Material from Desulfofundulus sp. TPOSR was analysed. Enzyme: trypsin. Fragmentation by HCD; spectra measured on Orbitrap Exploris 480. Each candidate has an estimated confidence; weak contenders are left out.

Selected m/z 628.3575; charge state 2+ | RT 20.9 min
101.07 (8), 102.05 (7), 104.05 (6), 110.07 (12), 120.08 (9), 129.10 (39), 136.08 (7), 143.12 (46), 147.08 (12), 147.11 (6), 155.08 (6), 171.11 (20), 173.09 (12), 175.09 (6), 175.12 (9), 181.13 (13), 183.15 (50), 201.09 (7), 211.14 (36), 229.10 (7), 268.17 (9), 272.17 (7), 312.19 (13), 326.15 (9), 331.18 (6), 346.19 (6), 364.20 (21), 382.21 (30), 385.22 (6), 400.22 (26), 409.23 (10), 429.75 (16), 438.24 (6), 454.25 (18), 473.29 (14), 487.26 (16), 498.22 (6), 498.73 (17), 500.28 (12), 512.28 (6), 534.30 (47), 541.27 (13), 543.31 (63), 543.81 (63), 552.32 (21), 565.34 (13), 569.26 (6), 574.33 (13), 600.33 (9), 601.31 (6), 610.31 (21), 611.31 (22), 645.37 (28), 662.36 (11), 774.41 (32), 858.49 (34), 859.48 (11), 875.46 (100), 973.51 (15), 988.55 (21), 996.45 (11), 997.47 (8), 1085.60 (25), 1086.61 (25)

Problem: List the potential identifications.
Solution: AVPLTEATGQIR (99%)

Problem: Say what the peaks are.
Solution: 175.12 y1, 473.29 y4, 574.33 y5, 645.37 y6, 774.41 y7, 875.46 y8, 438.24 y8++, 988.55 y9, 1085.60 y10, 543.31 y10++, 171.11 b2, 268.17 b3, 534.30 y10-H2O++, 143.12 a2, 312.19 internal PLT, 400.22 internal TGQI, 512.28 internal PLTEA, 101.07 imm Q, 102.05 imm E, 543.81 y10++ iso1, 1086.61 y10 iso1

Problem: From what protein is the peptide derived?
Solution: ATP-dependent 6-phosphofructokinase (pfkA, A0A1M6DFJ2, Desulfofundulus thermosubterraneus), residues 334 to 345.